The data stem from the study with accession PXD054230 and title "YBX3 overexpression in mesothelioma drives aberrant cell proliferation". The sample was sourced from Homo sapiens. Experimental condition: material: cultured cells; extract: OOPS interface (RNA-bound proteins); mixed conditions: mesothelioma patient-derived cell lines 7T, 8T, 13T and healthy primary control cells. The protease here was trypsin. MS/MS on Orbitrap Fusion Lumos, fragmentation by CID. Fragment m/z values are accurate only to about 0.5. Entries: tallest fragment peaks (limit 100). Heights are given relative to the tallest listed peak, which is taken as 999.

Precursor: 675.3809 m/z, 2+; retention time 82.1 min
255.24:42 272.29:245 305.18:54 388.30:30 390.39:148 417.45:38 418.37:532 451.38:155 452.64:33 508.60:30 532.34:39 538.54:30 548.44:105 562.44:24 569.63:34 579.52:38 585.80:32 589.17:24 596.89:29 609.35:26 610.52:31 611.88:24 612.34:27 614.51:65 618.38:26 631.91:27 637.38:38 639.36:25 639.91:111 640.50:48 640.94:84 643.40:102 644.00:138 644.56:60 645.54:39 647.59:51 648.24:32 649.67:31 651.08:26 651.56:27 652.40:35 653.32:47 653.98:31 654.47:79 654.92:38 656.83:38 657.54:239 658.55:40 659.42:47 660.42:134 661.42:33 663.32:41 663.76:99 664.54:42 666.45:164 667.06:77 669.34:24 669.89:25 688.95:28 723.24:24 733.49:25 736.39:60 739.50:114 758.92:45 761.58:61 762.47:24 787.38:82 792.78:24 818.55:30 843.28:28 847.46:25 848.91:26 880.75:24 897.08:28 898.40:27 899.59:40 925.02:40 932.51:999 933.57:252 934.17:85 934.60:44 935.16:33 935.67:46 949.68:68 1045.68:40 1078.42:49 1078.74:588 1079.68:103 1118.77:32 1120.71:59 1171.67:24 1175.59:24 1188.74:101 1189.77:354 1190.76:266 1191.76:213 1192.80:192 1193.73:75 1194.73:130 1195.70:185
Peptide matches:
1) [TMTpro]-LPVFGMEPR (0.99)
Modifications: a TMTpro tag on the N-terminus | Formula: C56[13C]7H101N13[15N]2O15S | Error: -1.9 ppm | Intensity explained: 39% | Bond coverage: 7 of 8 | Precursor neutral mass: 1348.747 Da | Residues whose order the peaks leave open: P2-V3
Ions assigned:
- y2-NH3+, 255.24
- y2+, 272.29
- a1+, 390.39
- b1+, 418.37
- y4+, 532.34
- b3+, 614.51
- prec-H2O++, 666.45
- y6+, 736.39
- b4+, 761.58
- b4+ 13C, 762.47
- y8+, 932.51
- y8+ 13C, 933.57
- b6+, 949.68
- b7+, 1078.74
- b7+ 13C, 1079.68
- b8+, 1175.59